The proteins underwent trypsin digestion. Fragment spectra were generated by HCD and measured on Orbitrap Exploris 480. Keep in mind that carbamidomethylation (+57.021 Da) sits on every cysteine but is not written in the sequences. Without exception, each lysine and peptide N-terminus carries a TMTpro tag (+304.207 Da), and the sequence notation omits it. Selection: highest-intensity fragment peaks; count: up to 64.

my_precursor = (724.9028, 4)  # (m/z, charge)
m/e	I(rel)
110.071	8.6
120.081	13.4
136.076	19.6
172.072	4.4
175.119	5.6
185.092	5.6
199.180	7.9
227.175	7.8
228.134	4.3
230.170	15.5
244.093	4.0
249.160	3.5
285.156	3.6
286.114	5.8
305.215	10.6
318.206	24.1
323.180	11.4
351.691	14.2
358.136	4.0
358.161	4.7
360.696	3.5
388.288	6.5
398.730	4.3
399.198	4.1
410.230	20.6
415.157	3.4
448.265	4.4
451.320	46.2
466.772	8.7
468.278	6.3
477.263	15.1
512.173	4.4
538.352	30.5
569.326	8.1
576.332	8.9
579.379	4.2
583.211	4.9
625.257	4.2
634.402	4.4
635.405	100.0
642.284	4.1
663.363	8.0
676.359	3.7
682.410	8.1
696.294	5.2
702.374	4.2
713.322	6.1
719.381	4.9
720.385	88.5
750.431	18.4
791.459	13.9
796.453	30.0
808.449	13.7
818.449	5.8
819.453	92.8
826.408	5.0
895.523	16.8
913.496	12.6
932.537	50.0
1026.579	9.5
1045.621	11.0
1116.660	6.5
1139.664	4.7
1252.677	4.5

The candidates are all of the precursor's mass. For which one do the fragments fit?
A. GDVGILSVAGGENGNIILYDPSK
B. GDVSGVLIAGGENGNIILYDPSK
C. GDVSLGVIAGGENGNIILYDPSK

B, which is GDVSGVLIAGGENGNIILYDPSK. Series b and y, matched ions: 12 for A, 16 for B and 14 for C.

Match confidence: 99%
Labelled peaks: y3 at 635.405, b6 at 819.453, b5 at 720.385, b7 at 932.537, y1 at 451.320, y2 at 538.352, y3^2 at 318.206, Y immonium at 136.076, y4 at 750.431, b2 at 477.263, a6 at 791.459, y5 at 913.496, b8 at 1045.621, cleaved tag at 305.215, y6 at 1026.579, b3 at 576.332, b4 at 663.363, int(LI-28) at 199.180, int(LI) at 227.175, b9 at 1116.660, int(NGN) at 286.114, int(PS) at 185.092, y7 at 1139.664, int(NG) at 172.072, int(NI) at 228.134, b5-18 at 702.374, int(NGNI) at 399.198, int(EN) at 244.093, int(GGEN) at 358.136, int(GNI) at 285.156, int(ENGN) at 415.157